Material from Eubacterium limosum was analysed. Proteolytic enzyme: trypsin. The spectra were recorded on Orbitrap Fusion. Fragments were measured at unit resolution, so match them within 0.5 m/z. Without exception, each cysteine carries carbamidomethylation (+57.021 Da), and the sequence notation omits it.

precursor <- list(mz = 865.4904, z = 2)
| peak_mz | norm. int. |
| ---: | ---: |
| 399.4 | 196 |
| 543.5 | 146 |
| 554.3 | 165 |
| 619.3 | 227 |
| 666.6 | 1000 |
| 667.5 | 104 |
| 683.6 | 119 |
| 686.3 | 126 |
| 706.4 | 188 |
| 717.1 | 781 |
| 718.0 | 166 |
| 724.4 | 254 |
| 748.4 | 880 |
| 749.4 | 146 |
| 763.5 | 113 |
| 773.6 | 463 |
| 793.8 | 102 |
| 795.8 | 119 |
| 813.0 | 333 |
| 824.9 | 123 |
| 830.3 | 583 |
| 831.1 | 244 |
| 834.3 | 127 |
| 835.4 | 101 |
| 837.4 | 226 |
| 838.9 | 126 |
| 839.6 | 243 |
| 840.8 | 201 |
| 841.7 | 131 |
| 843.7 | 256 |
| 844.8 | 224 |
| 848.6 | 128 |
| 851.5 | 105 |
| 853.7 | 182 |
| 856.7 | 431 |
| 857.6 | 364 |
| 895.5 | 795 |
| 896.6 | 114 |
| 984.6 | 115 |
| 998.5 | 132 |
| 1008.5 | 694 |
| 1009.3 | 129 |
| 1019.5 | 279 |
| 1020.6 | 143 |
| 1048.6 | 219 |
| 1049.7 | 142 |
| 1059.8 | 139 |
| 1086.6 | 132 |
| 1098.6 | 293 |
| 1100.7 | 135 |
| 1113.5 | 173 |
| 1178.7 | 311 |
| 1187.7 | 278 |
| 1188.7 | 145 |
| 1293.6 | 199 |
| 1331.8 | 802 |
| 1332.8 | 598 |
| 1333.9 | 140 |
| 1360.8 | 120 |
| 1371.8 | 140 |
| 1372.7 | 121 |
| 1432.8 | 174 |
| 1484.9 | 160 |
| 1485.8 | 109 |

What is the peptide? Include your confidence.
ALITPADFKDDAIIVK 0.99

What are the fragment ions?
b(4)	399.4
y(5)	543.5
y(12)(2+)	666.6
y(13)(2+)	717.1
y(7) or y(14)(2+)	773.6
y(15)(2+)	830.3
precursor-H2O(2+)	856.7
y(9)	1048.6
y(9) iso1	1049.7
b(11)	1187.7
b(11) iso1	1188.7
y(12)	1331.8
y(12) iso1	1332.8
b(13)	1371.8
b(13) iso1	1372.7
y(13)	1432.8
b(14)	1484.9
b(14) iso1	1485.8

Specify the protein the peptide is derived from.
Tyrosine--tRNA ligase (tyrS, A0ABT5USK4), residues 381 to 396.

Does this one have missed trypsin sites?
Count: 1. Location: after K9.

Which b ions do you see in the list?
b4, b11, b13 and b14.

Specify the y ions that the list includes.
y5, y9, y12, y13 and y15.